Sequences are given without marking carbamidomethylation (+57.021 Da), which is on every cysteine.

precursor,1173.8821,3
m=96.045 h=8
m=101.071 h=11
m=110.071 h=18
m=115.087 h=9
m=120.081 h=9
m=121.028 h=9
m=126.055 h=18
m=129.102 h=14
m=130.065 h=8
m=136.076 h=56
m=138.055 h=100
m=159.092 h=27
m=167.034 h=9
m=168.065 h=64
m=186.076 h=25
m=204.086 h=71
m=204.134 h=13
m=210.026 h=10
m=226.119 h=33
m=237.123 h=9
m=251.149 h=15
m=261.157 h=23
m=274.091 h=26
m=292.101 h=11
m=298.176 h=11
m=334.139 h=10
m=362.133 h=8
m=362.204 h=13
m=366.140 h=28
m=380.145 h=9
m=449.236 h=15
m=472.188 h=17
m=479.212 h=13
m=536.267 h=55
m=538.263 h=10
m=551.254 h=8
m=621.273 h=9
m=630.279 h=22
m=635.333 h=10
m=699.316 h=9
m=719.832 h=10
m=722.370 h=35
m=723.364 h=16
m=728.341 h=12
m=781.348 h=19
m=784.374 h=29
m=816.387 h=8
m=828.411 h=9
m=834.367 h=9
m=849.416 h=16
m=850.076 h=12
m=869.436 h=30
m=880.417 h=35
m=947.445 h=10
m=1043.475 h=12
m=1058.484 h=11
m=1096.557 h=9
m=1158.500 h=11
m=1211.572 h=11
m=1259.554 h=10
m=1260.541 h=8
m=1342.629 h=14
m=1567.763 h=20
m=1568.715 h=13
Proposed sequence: IHATDQDVYDTLTYSLDPQMDNLFSVSSTGGK isolated at M+1
Match confidence: 90%
Elemental formula: C152H232N38O56S | Intensity explained: 53% | Cleavages seen: 19 of 31 | From protein: Protocadherin Fat 1 (FAT1, Q14517) | Residues: 3567-3598 | Neutral mass: 3518.624 Da (M+1 peak)
Identified fragments: 101.071 = imm. Q | 110.071 = imm. H | 120.081 = imm. F | 129.102 = y(1)-H2O | 136.076 = imm. Y | 204.134 = y(2) | 226.119 = internal PQ | 251.149 = b(2) | 261.157 = y(3) | 362.133 = internal YDT-H2O | 362.204 = y(4) | 380.145 = internal YDT | 449.236 = y(5) | 472.188 = internal DPQM | 479.212 = internal VYDT | 536.267 = y(6) | 538.263 = b(5) | 621.273 = b(11)-H2O^2 | 630.279 = b(11)^2 | 635.333 = y(7) | 699.316 = internal PQMDNL | 722.370 = y(8) | 728.341 = b(13)-H2O^2 | 781.348 = b(7) | 784.374 = y(15)^2 | 869.436 = y(9) | 880.417 = b(8) | 1043.475 = b(9) | 1096.557 = y(11) | 1158.500 = b(10) | 1211.572 = y(12) | 1259.554 = b(11) | 1260.541 = b(22)-NH3^2 | 1342.629 = y(13) | 1567.763 = y(15)

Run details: The sample comes from Homo sapiens. Cleaved with trypsin. How were the ions fragmented? By HCD.